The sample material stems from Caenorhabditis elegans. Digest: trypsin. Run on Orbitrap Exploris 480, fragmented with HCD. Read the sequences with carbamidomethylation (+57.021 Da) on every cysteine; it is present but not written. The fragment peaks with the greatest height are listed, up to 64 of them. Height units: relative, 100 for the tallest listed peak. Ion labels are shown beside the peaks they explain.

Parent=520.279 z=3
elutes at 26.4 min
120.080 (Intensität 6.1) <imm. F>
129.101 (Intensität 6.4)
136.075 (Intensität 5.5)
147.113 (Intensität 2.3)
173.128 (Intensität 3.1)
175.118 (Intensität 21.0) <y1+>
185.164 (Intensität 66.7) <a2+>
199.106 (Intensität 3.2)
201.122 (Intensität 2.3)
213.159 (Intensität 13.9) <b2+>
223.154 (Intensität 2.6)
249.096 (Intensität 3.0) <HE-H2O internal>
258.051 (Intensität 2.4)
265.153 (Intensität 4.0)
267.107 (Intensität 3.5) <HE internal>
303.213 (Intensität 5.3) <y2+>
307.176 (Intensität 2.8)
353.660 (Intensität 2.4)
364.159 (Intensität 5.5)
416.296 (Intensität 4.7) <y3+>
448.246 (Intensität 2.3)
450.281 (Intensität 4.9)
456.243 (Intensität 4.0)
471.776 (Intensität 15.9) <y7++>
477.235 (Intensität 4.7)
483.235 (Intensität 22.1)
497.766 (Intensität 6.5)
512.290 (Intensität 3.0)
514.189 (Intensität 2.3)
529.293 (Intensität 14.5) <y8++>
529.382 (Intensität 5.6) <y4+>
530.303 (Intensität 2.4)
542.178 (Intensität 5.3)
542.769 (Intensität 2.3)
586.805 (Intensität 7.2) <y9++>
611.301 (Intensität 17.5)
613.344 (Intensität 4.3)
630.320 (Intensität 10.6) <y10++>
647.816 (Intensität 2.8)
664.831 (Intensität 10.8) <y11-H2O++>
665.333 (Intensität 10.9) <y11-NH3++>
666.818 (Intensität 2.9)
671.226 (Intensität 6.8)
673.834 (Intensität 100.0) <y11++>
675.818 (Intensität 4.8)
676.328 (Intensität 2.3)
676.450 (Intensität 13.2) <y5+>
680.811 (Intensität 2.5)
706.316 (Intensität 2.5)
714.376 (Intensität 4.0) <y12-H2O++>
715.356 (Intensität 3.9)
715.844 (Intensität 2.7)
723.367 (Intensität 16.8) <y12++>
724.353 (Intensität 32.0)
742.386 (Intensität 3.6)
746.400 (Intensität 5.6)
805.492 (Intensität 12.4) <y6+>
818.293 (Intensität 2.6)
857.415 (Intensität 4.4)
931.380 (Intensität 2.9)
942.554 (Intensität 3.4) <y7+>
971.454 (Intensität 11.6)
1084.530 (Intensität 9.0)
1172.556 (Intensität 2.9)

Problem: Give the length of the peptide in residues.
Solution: Its length is 13 residues.

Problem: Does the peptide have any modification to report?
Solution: No.

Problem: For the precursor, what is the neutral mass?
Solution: 1557.815 Da. Working: subtract the proton mass 1.00728 from the m/z, then multiply by 3.

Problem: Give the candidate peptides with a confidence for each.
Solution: LVSSDDHEFIIKR
Match probability: 99%

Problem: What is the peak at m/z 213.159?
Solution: The identity of the m/z 213.159 peak is b2+: the first 2 residues (LV), charge 1+.

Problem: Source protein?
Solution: Elongin-C (elc-1, Q9BKS1), residues 33 to 45.